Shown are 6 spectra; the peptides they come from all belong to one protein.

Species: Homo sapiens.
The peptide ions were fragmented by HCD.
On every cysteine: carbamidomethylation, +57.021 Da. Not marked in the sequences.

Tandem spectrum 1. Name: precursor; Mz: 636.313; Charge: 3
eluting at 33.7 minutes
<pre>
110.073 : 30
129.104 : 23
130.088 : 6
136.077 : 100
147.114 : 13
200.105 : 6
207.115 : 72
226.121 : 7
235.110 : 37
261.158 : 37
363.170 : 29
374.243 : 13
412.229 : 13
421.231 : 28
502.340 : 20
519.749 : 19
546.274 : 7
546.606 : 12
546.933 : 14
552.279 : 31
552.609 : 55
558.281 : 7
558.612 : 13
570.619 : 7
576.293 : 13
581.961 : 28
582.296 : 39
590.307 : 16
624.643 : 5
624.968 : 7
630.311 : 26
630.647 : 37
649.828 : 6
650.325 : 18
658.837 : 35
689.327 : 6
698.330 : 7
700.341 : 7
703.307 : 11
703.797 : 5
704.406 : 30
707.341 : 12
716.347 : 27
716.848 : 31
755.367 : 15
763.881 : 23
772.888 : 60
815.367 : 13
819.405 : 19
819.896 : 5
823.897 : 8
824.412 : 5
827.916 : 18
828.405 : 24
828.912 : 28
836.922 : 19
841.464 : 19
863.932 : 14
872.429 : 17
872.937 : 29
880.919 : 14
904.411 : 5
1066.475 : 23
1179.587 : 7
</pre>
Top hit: YAQLDHSGGHHSDKINK, probability 99%
Peak identities: y1 147.11 | y2 261.16 | y3 374.24 | y4 502.34 | y6 704.41 | y7 841.46 | y7++ 421.23 | y11 1179.59 | y11++ 590.31 | y12++ 658.84 | y13++ 716.35 | y14++ 772.89 | y15++ 836.92 | y15+++ 558.28 | y16++ 872.43 | y16+++ 581.96 | b2 235.11 | b3 363.17 | b7 815.37 | b10 1066.48 | b13++ 703.31 | b15++ 823.90 | b16++ 880.92 | y1-H2O 129.10 | y1-NH3 130.09 | y7-H2O++ 412.23 | y12-H2O++ 649.83 | y12-NH3++ 650.33 | y13-H2O++ 707.34 | y14-H2O++ 763.88 | y15-H2O++ 827.92 | y15-NH3++ 828.41 | y16-NH3++ 863.93 | a2 207.12 | p-H2O+++ 630.31 | p-NH3+++ 630.65 | internal AQ 200.11 | imm(H) 110.07 | imm(Y) 136.08 | y15+++ iso1 558.61 | y16+++ iso1 582.30 | y13++ iso1 716.85 | y15-NH3++ iso1 828.91 | y16++ iso1 872.94

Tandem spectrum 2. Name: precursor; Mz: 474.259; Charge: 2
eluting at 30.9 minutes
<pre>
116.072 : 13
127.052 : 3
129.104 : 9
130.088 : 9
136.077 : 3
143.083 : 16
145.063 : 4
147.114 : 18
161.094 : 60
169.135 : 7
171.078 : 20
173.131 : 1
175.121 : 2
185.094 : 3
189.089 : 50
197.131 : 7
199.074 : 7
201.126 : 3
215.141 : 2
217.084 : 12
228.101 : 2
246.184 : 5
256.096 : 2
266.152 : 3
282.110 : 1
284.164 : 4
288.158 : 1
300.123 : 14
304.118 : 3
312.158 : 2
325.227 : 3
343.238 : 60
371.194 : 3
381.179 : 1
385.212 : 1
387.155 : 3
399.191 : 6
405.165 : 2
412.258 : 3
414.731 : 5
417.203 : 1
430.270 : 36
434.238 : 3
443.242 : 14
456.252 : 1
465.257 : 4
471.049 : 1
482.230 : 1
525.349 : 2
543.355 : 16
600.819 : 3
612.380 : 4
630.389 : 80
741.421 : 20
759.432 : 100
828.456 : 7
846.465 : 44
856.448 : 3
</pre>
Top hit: TSESLSPVK, probability 99%
Peak identities: y1 147.11 | y2 246.18 | y3 343.24 | y4 430.27 | y5 543.36 | y6 630.39 | y7 759.43 | y8 846.47 | b2 189.09 | b4 405.17 | y1-H2O 129.10 | y1-NH3 130.09 | y3-H2O 325.23 | y4-H2O 412.26 | y5-H2O 525.35 | y6-H2O 612.38 | y7-H2O 741.42 | y8-H2O 828.46 | y8-H2O++ 414.73 | b2-H2O 171.08 | b3-H2O 300.12 | b4-H2O 387.16 | a2 161.09 | p-H2O++ 465.26 | internal PV-CO 169.14 | internal SL-CO 173.13 | internal SP 185.09 | internal PV 197.13 | internal SE-H2O 199.07 | internal SL 201.13 | internal SE 217.08 | internal SPV-H2O 266.15 | internal SPV 284.16 | internal SLS 288.16 | internal SES 304.12 | internal SLSP 385.21 | internal SESL 417.20

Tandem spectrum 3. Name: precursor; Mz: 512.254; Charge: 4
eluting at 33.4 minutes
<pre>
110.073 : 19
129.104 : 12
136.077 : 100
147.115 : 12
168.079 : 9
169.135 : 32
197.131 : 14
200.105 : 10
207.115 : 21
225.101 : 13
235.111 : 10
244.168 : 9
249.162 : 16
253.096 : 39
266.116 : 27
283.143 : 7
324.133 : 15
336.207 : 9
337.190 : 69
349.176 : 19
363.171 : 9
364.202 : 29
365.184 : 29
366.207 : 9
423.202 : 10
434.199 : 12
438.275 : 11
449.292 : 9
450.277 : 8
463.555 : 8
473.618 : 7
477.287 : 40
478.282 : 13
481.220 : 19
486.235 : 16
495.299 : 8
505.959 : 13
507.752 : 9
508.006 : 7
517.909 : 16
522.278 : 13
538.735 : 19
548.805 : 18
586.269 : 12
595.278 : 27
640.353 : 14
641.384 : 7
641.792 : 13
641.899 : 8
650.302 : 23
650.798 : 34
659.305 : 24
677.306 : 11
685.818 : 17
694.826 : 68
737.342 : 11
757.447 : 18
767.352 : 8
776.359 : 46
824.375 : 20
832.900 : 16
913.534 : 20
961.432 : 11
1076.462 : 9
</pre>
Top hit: QGPVIYAQLDHSGGHHSDK, probability 99%
Peak identities: y1 147.12 | y3 349.18 | y4 486.24 | y7 737.34 | y8 824.38 | y9 961.43 | y9++ 481.22 | y10 1076.46 | y10++ 538.74 | y11++ 595.28 | y12++ 659.31 | y13++ 694.83 | y13+++ 463.56 | y14++ 776.36 | y14+++ 517.91 | y15++ 832.90 | b3 283.14 | b5 495.30 | y1-H2O 129.10 | y4-NH3++ 235.11 | y11-H2O++ 586.27 | y12-H2O++ 650.30 | y12-NH3++ 650.80 | y13-H2O++ 685.82 | y14-H2O++ 767.35 | b2-H2O 168.08 | b3-NH3 266.12 | b4-H2O 364.20 | b4-NH3 365.18 | b5-H2O 477.29 | b6-H2O 640.35 | p-H2O++++ 507.75 | internal PV-CO 169.14 | internal PV 197.13 | internal AQ 200.11 | internal HS 225.10 | internal DH 253.10 | internal YAQ 363.17 | imm(H) 110.07 | imm(Y) 136.08 | p-H2O++++ iso1 508.01

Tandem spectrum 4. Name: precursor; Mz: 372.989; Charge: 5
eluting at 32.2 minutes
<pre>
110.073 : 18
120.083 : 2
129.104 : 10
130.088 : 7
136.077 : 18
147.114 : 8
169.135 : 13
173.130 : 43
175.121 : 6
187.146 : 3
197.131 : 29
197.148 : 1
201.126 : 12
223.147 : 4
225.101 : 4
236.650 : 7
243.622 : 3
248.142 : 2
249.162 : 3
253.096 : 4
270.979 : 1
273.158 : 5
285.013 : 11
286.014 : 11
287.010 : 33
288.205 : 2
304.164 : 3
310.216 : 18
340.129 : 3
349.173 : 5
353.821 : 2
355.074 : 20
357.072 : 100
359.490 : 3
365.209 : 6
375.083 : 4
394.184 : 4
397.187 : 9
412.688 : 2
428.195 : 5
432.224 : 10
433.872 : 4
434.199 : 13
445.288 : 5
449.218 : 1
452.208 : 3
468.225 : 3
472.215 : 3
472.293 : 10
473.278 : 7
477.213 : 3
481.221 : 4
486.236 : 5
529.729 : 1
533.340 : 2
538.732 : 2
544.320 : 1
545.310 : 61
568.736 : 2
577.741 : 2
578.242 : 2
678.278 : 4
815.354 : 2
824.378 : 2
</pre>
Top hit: PVIYAQLDHSGGHHSDK, probability 99%
Peak identities: y1 147.11 | y3 349.17 | y4 486.24 | y4++ 243.62 | y8 824.38 | y8++ 412.69 | y9++ 481.22 | y10++ 538.73 | y10+++ 359.49 | y11+++ 397.19 | b2 197.13 | b3 310.22 | b4 473.28 | b5 544.32 | y1-H2O 129.10 | y1-NH3 130.09 | y4-H2O 468.23 | y9-H2O++ 472.22 | y10-H2O++ 529.73 | a2 169.14 | a4 445.29 | internal DHS 340.13 | imm(H) 110.07 | imm(Y) 136.08

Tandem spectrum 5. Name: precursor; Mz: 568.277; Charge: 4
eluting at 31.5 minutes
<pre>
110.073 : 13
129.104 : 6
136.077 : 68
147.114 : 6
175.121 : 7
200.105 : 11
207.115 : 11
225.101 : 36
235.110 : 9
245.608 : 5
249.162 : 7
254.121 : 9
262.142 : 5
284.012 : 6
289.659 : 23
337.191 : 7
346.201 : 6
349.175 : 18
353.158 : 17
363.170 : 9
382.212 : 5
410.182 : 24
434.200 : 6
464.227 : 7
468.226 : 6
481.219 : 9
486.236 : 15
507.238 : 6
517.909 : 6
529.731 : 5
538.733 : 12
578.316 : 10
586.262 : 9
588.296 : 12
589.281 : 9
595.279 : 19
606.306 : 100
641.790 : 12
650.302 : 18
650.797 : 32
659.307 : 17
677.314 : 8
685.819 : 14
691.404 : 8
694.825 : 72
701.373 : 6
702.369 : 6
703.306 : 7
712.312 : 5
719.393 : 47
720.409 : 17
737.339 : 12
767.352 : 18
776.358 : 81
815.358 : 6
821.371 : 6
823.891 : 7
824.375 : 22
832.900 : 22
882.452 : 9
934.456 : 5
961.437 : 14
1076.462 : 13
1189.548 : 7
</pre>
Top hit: SHQGPVIYAQLDHSGGHHSDK, probability 99%
Peak identities: y1 147.11 | y2 262.14 | y3 349.18 | y4 486.24 | y7 737.34 | y8 824.38 | y9 961.44 | y9++ 481.22 | y10 1076.46 | y10++ 538.73 | y11 1189.55 | y11++ 595.28 | y12++ 659.31 | y13++ 694.83 | y14++ 776.36 | y14+++ 517.91 | y15++ 832.90 | b2 225.10 | b3 353.16 | b4 410.18 | b5 507.24 | b5++ 254.12 | b6 606.31 | b7 719.39 | b8 882.45 | y1-H2O 129.10 | y4-H2O 468.23 | y4-NH3++ 235.11 | y10-H2O++ 529.73 | y12-H2O++ 650.30 | y12-NH3++ 650.80 | y13-H2O++ 685.82 | y14-H2O++ 767.35 | y15-H2O++ 823.89 | b5-NH3++ 245.61 | b6-H2O 588.30 | b6-NH3 589.28 | b7-H2O 701.37 | b7-NH3 702.37 | internal AQ 200.11 | internal YAQ 363.17 | internal QGPV 382.21 | imm(H) 110.07 | imm(Y) 136.08

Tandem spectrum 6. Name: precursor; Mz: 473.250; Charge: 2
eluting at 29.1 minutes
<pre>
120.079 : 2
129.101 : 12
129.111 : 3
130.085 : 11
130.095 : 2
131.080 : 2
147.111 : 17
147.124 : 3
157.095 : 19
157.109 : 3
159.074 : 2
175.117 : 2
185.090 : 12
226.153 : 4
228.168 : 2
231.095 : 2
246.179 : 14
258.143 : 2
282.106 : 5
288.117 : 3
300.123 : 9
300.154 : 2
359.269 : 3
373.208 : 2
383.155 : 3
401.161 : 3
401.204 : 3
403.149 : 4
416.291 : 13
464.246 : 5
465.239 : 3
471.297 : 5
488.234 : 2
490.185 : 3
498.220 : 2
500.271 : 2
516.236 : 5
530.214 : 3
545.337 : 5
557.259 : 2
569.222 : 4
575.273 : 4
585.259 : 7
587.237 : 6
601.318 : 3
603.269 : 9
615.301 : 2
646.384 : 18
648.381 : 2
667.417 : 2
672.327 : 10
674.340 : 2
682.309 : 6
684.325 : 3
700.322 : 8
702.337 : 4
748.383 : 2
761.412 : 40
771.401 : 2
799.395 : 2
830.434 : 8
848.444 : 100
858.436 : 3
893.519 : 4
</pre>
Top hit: PSDTEGLVK, probability 99%
Peak identities: y3 359.27 | y4 416.29 | y5 545.34 | y6 646.38 | y7 761.41 | y8 848.44 | b3 300.12 | b5 530.21 | b6 587.24 | b7 700.32 | b8 799.40 | y8-H2O 830.43 | b4-H2O 383.16 | b6-H2O 569.22 | b7-H2O 682.31 | a7 672.33 | a8 771.40 | p-H2O++ 464.25 | internal TEGL 401.20 | internal DTEG 403.15

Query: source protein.
Myelin protein zero-like protein 1 (MPZL1, O95297).

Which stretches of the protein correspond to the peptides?
TSESLSPVK (205-213), PSDTEGLVK (220-228), SHQGPVIYAQLDHSGGHHSDK (234-254), QGPVIYAQLDHSGGHHSDK (236-254), PVIYAQLDHSGGHHSDK (238-254), YAQLDHSGGHHSDKINK (241-257).

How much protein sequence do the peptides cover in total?
42 of the 269 residues, or 16%.